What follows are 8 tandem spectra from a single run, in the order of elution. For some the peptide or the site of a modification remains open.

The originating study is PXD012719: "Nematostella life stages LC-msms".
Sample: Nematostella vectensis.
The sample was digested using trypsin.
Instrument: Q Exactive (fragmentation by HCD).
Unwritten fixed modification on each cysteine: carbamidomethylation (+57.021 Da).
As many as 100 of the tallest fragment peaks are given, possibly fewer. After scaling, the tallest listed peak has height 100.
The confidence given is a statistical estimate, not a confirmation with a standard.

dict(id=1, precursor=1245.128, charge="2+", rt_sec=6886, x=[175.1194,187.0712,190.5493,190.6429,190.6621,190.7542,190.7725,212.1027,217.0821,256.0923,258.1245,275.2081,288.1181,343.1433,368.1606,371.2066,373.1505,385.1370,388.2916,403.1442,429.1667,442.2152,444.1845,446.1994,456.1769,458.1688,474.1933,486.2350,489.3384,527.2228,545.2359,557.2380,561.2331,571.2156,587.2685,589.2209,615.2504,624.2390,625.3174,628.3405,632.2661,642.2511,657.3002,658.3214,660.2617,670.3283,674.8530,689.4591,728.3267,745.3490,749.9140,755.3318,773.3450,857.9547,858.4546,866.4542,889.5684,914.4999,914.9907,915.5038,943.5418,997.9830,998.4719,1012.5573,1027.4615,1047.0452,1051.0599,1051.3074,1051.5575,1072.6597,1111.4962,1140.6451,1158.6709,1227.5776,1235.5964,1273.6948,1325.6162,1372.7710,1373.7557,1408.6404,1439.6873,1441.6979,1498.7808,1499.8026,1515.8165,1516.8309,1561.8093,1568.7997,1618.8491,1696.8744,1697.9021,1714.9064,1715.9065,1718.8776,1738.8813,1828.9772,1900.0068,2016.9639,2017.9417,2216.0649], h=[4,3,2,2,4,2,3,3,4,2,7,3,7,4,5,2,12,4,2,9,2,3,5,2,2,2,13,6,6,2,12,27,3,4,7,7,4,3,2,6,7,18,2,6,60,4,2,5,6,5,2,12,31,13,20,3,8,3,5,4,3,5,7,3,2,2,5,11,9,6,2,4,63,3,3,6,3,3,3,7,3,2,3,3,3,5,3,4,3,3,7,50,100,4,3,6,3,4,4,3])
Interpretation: DTGEWAIPGGMVDPGDTVSITLKK with an M+2 precursor
How sure: 0.99
Peak assignments:
* 1715.9065 = y17 13C
* 1158.6709 = y11
* 660.2617 = b6
* 1714.9064 = y17
* 773.3450 = b7
* 557.2380 = internal-PGGMVD
* 858.4546 = y17++ 13C
* 642.2511 = b6-H2O
* 857.9547 = y17++
* 373.1505 = internal-GEW
* 755.3318 = b7-H2O
* 403.1442 = b4
* 889.5684 = y8
* 589.2209 = b5
* 632.2661 = a6
* 258.1245 = internal-WA
* 288.1181 = internal-TGE
* 1273.6948 = y12
* 628.3405 = y12-H2O++
* 489.3384 = y4
* 444.1845 = internal-GEWA
* 745.3490 = a7
* 689.4591 = y6
* 343.1433 = internal-PGGM
* 385.1370 = b4-H2O
* 571.2156 = b5-H2O
* 1140.6451 = y11-H2O
* 217.0821 = b2
* 561.2331 = a5
* 187.0712 = internal-GE
* 212.1027 = internal-PGG
* 1696.8744 = y17-H2O
* 275.2081 = y2
* 914.4999 = y18++
* 1235.5964 = precursor-NH3++
* 1372.7710 = y13
* 256.0923 = b3-H2O
* 388.2916 = y3
* 371.2066 = internal-WAI

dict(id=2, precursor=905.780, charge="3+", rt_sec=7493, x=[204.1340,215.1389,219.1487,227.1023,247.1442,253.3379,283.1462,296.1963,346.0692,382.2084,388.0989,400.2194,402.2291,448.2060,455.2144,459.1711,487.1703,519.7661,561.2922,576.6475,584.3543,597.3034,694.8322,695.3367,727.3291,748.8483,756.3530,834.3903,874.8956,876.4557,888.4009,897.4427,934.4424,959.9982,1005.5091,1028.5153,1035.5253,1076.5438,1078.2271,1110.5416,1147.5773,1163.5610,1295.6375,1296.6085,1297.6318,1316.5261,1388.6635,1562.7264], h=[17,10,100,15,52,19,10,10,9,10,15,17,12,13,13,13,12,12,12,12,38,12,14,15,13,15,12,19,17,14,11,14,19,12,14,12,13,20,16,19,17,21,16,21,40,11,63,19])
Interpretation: DRLPDAVEQCIQAAAAEYEPAIQR with an M+1 precursor
How sure: 0.90
Peak assignments:
* 1297.6318 = b11
* 584.3543 = y5
* 1076.5438 = y9
* 1147.5773 = y10
* 876.4557 = y7
* 1005.5091 = y8
* 597.3034 = b5

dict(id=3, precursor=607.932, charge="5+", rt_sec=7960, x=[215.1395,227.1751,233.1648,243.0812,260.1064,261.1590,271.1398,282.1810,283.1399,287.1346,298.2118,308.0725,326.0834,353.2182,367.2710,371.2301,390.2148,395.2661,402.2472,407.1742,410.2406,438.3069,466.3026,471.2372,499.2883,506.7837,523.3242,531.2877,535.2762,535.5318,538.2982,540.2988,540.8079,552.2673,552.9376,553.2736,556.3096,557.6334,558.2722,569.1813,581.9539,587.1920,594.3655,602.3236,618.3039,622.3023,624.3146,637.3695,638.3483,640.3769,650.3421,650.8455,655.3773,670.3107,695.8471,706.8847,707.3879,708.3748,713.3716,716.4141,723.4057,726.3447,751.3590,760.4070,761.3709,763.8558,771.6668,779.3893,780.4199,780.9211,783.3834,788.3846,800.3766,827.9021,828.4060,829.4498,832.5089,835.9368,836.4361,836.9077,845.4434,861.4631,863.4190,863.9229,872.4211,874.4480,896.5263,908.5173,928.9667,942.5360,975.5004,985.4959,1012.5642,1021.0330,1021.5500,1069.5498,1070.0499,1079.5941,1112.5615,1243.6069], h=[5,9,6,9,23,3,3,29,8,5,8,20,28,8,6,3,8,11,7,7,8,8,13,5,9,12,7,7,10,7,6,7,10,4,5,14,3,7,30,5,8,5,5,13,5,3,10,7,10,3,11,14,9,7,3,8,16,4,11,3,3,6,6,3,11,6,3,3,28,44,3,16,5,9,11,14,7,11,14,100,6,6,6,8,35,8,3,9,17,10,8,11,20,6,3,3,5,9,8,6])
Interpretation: GVLTANVLGAPALLAPGQFMHTLHAYGWK with an M+2 precursor
How sure: 0.99
Peak assignments:
* 836.9077 = y14++
* 872.4211 = y15++
* 558.2722 = y14+++
* 282.1810 = internal-PAL
* 928.9667 = y16++
* 788.3846 = y13++
* 553.2736 = y4
* 466.3026 = internal-PALLA
* 395.2661 = internal-PALL
* 761.3709 = y6
* 828.4060 = y14-NH3++
* 985.4959 = y17++
* 713.3716 = y19+++
* 624.3146 = y5
* 638.3483 = b7-NH3
* 655.3773 = b7
* 827.9021 = y14-H2O++
* 227.1751 = internal-LL
* 283.1399 = internal-PGQ
* 1112.5615 = y9
* 353.2182 = b4-H2O
* 390.2148 = y3
* 975.5004 = y8
* 874.4480 = y7
* 581.9539 = y15+++
* 298.2118 = internal-ALL
* 863.9229 = y15-NH3++
* 407.1742 = internal-QFM
* 637.3695 = b7-H2O
* 1243.6069 = y10
* 751.3590 = y12-NH3++
* 538.2982 = b6-H2O
* 1021.0330 = y18++
* 863.4190 = y15-H2O++
* 1070.0499 = y19++ 13C
* 287.1346 = internal-TAN
* 215.1395 = internal-LT
* 371.2301 = b4
* 556.3096 = b6
* 1021.5500 = b21-NH3++
* 622.3023 = y10++
* 695.8471 = y11++
* 896.5263 = b10
* 1069.5498 = y19++
* 779.3893 = y13-H2O++

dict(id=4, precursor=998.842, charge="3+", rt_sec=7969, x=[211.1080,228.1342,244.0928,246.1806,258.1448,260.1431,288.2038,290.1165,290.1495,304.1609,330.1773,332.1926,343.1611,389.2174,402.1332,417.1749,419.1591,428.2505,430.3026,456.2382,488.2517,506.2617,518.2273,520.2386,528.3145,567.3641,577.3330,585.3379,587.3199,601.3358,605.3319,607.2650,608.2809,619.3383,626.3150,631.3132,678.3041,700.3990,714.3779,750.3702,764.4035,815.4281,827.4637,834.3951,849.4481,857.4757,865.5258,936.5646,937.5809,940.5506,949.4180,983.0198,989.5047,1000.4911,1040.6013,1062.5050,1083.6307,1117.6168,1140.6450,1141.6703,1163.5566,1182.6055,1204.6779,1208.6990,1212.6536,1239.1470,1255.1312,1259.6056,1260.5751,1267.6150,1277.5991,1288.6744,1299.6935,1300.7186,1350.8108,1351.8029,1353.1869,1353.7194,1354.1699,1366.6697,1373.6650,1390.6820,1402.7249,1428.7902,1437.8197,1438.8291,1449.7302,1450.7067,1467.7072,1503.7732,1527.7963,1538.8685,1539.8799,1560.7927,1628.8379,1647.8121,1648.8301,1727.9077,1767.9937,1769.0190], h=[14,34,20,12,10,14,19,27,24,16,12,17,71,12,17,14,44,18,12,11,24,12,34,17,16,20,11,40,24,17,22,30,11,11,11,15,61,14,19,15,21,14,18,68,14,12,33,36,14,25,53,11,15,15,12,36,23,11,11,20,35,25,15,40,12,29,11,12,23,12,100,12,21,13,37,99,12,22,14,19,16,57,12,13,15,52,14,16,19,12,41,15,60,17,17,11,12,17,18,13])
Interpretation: [Carbamyl]-M[Oxidation]VEVLAEEAHVVTPMSEFAGQIHAIVK
How sure: 0.85
Peak assignments:
* 419.1591 = b3
* 1527.7963 = y14
* 936.5646 = y9
* 518.2273 = b4
* 865.5258 = y8
* 1239.1470 = y23++
* 290.1165 = b2
* 1182.6055 = y22++
* 1083.6307 = y10
* 1299.6935 = y12
* 764.4035 = y14++
* 567.3641 = y5
* 1467.7072 = b13
* 1366.6697 = b12
* 1628.8379 = y15
* 1727.9077 = y16
* 631.3132 = b5
* 1449.7302 = b13-H2O
* 1402.7249 = y26++
* 1353.1869 = y25++
* 1288.6744 = y24++
* 1267.6150 = b11
* 246.1806 = y2
* 430.3026 = y4
* 1212.6536 = y11

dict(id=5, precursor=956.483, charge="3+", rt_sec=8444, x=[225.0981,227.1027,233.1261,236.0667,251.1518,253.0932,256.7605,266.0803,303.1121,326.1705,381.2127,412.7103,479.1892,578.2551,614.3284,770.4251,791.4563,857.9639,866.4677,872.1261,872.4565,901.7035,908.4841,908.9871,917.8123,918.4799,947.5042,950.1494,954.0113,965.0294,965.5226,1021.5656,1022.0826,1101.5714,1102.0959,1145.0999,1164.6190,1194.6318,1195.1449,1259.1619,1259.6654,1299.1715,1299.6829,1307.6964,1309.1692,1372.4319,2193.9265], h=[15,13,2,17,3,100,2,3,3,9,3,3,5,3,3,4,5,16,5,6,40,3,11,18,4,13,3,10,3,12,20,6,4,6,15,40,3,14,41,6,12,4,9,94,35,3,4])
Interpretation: DHPEVSCLLTGFLGSILQERPENVR with an M+1 precursor
How sure: 0.90
Peak assignments:
* 253.0932 = b2
* 1307.6964 = y23++
* 1145.0999 = y20++
* 872.4565 = y23+++ 13C
* 965.5226 = y17++ 13C
* 908.9871 = y16++ 13C
* 857.9639 = y15++
* 225.0981 = a2
* 1194.6318 = y21++
* 227.1027 = internal-PE
* 965.0294 = y17++
* 1259.6654 = y22++ 13C
* 908.4841 = y16++
* 950.1494 = precursor-H2O+++
* 326.1705 = internal-PEV
* 1299.6829 = y23-NH3++ 13C
* 1101.5714 = y19++
* 872.1261 = y23+++
* 1259.1619 = y22++
* 1021.5656 = y18++
* 479.1892 = b4
* 1299.1715 = y23-NH3++
* 770.4251 = y6
* 917.8123 = y24+++
* 578.2551 = b5
* 614.3284 = y5

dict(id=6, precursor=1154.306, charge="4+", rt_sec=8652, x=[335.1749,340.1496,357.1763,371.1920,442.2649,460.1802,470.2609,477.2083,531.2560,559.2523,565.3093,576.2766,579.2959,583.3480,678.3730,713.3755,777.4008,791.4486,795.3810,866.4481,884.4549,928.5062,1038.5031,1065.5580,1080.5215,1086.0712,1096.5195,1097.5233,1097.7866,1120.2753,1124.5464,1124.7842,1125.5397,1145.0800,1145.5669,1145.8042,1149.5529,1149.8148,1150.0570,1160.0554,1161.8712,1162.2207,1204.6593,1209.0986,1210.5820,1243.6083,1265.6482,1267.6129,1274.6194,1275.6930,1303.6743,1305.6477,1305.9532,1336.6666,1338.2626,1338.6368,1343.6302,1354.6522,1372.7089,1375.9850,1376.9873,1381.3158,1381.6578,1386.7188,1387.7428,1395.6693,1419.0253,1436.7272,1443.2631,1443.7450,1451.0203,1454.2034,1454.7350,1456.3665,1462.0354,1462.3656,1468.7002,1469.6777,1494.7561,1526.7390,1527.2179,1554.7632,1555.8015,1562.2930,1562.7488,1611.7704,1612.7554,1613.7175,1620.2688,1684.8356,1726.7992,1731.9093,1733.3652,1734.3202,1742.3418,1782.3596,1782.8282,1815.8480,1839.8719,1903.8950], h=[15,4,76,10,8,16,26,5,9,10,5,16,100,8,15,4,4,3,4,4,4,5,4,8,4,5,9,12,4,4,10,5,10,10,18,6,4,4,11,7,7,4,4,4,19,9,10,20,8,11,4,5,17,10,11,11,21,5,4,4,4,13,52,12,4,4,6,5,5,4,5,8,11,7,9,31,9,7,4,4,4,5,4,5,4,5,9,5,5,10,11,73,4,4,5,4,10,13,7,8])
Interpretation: VQEILN[Deamidated]DAVFDEDHDELVIVKDIEMFSLCEHHLVPFMGK with an M+2 precursor
How sure: 0.70
Other possibilities: VQEILNDAVFDEDHDELVIVKDIEMFSLCEHHLVPFMGK with an M+3 precursor [0.20]
The 1 Da shift has two readings: isotope or deamidation.
Peak assignments (top candidate):
* 579.2959 = y5
* 357.1763 = b3
* 1381.6578 = y35+++
* 1462.3656 = y37+++
* 470.2609 = b4
* 1210.5820 = y30+++
* 335.1749 = y3
* 678.3730 = y6
* 1815.8480 = y15-NH3
* 1265.6482 = y21++
* 371.1920 = internal-QEI
* 1243.6083 = y31+++
* 442.2649 = a4
* 583.3480 = b5
* 1065.5580 = y9
* 1274.6194 = b32+++
* 928.5062 = y8
* 1354.6522 = y11
* 1562.2930 = y26++
* 1554.7632 = y13
* 884.4549 = b23+++
* 1209.0986 = y20++
* 1149.5529 = precursor-NH3++++
* 795.3810 = b7-H2O
* 340.1496 = b3-NH3
* 791.4486 = y7

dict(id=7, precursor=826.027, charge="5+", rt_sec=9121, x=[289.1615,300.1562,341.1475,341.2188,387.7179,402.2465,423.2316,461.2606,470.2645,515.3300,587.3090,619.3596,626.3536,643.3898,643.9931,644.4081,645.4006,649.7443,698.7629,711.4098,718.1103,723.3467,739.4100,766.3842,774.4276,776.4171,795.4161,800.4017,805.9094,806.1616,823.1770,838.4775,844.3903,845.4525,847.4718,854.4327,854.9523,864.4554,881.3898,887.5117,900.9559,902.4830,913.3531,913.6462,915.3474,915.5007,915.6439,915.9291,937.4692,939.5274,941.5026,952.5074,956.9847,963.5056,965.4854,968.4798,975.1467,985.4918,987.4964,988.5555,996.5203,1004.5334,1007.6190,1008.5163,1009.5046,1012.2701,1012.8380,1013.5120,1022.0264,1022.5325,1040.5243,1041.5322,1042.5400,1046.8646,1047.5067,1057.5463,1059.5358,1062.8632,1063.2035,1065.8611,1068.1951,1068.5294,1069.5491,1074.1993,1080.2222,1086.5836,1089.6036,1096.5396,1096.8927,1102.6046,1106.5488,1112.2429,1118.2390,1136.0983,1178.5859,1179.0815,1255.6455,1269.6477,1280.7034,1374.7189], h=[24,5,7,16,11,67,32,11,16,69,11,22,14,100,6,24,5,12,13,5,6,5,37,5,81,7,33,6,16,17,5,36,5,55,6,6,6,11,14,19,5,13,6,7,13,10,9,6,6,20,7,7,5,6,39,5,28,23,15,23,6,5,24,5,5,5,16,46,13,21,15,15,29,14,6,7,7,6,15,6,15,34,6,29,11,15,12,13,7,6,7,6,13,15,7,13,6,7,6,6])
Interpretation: IDRPSGIVTFSSNKSPNEILN[Deamidated]EWSHNLTTLMQLLNR
How sure: 0.40
Other possibilities: IDRPSGIVTFSSNKSPNEILNEWSHN[Deamidated]LTTLMQLLNR [0.40]; IDRPSGIVTFSSNKSPNEILNEWSHNLTTLMQLLNR with an M+1 precursor [0.10]
Peak assignments (top candidate):
* 643.3898 = y5
* 774.4276 = y6
* 515.3300 = y4
* 402.2465 = y3
* 1013.5120 = b19-NH3++
* 965.4854 = b18++
* 739.4100 = b7
* 838.4775 = b8
* 795.4161 = b15++
* 1042.5400 = y17++
* 289.1615 = y2
* 988.5555 = y8
* 1022.5325 = b19++ 13C
* 939.5274 = b9
* 887.5117 = y7
* 470.2645 = b9++
* 341.2188 = internal-LLN
* 1136.0983 = b21++
* 1063.2035 = y27+++
* 1086.5836 = b10
* 626.3536 = y5-NH3
* 1046.8646 = b28+++
* 1022.0264 = b19++
* 1118.2390 = b30+++
* 1089.6036 = y9
* 587.3090 = b11++
* 461.2606 = b9-H2O++
* 387.7179 = y6++
* 1096.8927 = y28+++
* 341.1475 = internal-PNE
* 1069.5491 = b10-NH3
* 643.9931 = b18+++
* 854.9523 = y14-H2O++
* 937.4692 = b25+++
* 1374.7189 = b13
* 900.9559 = b17++
* 711.4098 = a7
* 956.9847 = b18-NH3++

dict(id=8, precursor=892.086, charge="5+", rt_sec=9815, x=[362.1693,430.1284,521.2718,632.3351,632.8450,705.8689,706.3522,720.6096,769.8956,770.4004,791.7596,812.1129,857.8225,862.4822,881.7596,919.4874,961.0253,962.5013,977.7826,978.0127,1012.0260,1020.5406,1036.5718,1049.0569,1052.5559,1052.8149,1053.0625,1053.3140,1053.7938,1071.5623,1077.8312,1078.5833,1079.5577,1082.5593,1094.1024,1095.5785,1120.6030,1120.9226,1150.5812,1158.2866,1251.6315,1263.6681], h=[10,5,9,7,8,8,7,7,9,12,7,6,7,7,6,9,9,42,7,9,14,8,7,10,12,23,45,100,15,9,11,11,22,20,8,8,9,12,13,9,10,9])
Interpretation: FVDAIWHLLLSTSNNIKHDLLVSNAIQFLASVSERPNYK with an M+3 precursor
How sure: 0.80
Other possibilities: FVDAIWHLLLSTSN[Deamidated]NIKHDLLVSNAIQFLASVSERPNYK with an M+2 precursor [0.05]; FVDAIWHLLLSTSNN[Deamidated]IKHDLLVSNAIQFLASVSERPNYK with an M+2 precursor [0.05]
The 1 Da shift has two readings: isotope or deamidation.
Peak assignments (top candidate):
* 962.5013 = y17++
* 1079.5577 = y9
* 1082.5593 = y29+++
* 1012.0260 = y18++
* 1150.5812 = y10
* 770.4004 = y13++ 13C
* 362.1693 = b3
* 521.2718 = y4
* 1263.6681 = y11
* 769.8956 = y13++
* 1095.5785 = b9
* 705.8689 = y12++
* 1036.5718 = b18-H2O++
* 632.3351 = y11++